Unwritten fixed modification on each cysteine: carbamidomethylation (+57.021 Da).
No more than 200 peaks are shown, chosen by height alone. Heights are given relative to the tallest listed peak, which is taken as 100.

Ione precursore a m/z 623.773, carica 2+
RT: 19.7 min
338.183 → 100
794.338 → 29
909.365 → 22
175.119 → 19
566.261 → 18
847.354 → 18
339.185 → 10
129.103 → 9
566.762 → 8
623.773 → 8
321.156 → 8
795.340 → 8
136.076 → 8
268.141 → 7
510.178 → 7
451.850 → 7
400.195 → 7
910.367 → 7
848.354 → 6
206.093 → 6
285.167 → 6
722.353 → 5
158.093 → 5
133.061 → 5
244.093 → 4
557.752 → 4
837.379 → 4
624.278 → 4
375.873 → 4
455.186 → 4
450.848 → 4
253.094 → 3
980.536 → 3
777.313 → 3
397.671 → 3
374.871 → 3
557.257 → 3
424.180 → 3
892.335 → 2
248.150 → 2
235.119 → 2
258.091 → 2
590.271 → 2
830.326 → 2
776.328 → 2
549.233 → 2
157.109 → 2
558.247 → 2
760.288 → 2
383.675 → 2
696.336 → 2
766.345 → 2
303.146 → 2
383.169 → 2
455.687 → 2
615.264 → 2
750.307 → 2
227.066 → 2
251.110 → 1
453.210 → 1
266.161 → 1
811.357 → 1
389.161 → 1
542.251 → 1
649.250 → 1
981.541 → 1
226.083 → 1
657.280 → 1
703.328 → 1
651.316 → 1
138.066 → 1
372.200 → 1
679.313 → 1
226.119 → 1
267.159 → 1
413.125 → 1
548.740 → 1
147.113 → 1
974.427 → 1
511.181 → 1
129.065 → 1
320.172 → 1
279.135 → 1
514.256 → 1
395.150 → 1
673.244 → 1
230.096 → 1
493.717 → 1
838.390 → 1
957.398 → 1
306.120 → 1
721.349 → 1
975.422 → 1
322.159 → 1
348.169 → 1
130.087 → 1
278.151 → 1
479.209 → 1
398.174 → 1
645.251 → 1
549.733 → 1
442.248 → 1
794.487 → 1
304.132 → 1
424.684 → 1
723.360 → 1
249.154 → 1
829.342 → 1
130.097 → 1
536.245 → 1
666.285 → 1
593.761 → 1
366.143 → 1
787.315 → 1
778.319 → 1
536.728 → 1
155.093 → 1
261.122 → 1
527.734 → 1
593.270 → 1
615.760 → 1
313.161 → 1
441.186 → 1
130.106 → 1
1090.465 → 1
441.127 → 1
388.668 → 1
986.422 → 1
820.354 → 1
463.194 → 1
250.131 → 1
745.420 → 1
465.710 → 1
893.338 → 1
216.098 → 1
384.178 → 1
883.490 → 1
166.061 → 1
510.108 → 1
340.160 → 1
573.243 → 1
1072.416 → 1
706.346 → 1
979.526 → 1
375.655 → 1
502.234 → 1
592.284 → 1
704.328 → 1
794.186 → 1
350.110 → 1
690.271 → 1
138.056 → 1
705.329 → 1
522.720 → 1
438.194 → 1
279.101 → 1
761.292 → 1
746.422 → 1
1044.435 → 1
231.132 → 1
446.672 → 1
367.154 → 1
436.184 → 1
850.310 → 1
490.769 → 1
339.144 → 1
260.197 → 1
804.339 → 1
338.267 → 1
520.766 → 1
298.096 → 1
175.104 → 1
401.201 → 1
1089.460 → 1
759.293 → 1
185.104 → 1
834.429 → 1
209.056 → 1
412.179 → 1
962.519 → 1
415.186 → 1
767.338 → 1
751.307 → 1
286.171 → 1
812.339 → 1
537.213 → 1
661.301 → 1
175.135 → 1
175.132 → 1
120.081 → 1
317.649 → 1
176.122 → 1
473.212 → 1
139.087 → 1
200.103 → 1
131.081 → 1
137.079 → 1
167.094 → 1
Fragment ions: 338.183 y2, 794.338 b6, 909.365 b7, 175.119 y1, 566.261 y8(2+), 847.354 y6, 339.185 y2 isotope, 566.762 y8(2+) isotope, 623.773 precursor(2+), 321.156 y2-17, 795.340 b6 isotope, 136.076 immonium Y, 510.178 int PCHD, 400.195 b3, 910.367 b7 isotope, 848.354 y6 isotope, 285.167 int QR, 158.093 y1-17, 244.093 b2, 557.752 y8-17(2+), 624.278 precursor(2+) isotope, 455.186 b7(2+), 253.094 int HD, 777.313 b6-17, 397.671 b6(2+), 557.257 y8-18(2+), 424.180 y6(2+), 892.335 b7-17, 258.091 int PC, 590.271 y4, 830.326 y6-17, 776.328 b6-18, 157.109 y1-18, 766.345 a6, 383.169 b3-17, 455.687 b7(2+) isotope, 615.264 precursor-17(2+), 750.307 y5, 227.066 b2-17, 453.210 y3, 389.161 b6-17(2+), 542.251 int QRPC, 226.083 b2-18, 657.280 b5, 372.200 a3, 413.125 int CHD, 511.181 int PCHD isotope, 320.172 y2-18, 395.150 int PCH, 673.244 int PCHDY, 230.096 int PC-28, 493.717 y7-17(2+), 322.159 y2-17 isotope, 398.174 b6(2+) isotope, 424.684 y6(2+) isotope, 829.342 y6-18, 778.319 b6-17 isotope, 388.668 b6-18(2+), 986.422 y7-17, 893.338 b7-17 isotope, 216.098 a2, 573.243 y4-17, 375.655 y5(2+), 502.234 y7(2+), 279.101 int DY, 446.672 b7-17(2+), 436.184 y3-17, 298.096 int CH, 401.201 b3 isotope, 751.307 y5 isotope, 286.171 int QR isotope, 176.122 y1 isotope, 137.079 immonium Y isotope
Peptide call: DQRPCHDYR [high, 99%]
Calculated monoisotopic mass: 1245.5309 Da
Cleavages seen: 8 of 8
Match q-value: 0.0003
Neutral mass: 1245.531 Da
Residues the ladder does not order: none

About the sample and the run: The enzyme used for digestion was trypsin. Instrument: Q Exactive, HCD.